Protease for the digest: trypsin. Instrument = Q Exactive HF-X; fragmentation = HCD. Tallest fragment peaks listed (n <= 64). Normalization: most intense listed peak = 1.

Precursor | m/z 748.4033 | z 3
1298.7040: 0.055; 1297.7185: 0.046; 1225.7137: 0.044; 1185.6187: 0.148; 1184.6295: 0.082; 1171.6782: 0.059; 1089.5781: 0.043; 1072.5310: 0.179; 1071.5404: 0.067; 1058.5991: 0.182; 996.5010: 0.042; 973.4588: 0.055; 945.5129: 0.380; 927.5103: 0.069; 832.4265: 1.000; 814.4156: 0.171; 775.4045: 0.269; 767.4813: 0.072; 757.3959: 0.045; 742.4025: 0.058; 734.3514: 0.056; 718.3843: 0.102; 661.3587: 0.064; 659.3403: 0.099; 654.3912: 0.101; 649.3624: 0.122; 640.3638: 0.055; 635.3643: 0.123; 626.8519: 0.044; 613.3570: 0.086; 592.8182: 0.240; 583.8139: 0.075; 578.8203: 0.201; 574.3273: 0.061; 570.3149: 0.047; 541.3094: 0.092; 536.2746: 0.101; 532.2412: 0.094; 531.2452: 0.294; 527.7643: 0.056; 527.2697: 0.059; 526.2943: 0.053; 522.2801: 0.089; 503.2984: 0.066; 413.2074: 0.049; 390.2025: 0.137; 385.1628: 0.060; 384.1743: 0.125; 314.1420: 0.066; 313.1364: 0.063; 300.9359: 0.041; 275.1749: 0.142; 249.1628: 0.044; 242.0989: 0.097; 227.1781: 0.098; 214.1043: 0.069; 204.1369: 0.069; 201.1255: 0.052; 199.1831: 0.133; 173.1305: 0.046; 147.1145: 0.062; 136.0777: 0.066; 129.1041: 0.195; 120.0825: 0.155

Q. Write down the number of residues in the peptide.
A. The peptide is 23 residues long.

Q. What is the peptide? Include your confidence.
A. (pyro)-QMAAFKPDTVILLGGGSALDAGK - confident, 99%

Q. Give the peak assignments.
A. 120.0825 imm(F); 129.1041 y1-H2O; 147.1145 y1; 173.1305 int. TV-CO; 199.1831 int. IL-CO; 201.1255 int. TV; 204.1369 y2; 227.1781 int. IL; 275.1749 y3; 385.1628 b4; 390.2025 y4; 413.2074 int. PDTV; 526.2943 int. PDTVI; 527.7643 b10-H2O 2+; 574.3273 y6; 661.3587 y7; 718.3843 y8; 742.4025 prec-H2O 3+; 757.3959 y9-H2O; 775.4045 y9; 814.4156 y10-H2O; 832.4265 y10; 927.5103 b19 2+; 945.5129 y11; 973.4588 b9; 1058.5991 y12; 1072.5310 b10; 1171.6782 y13; 1185.6187 b11; 1298.7040 b12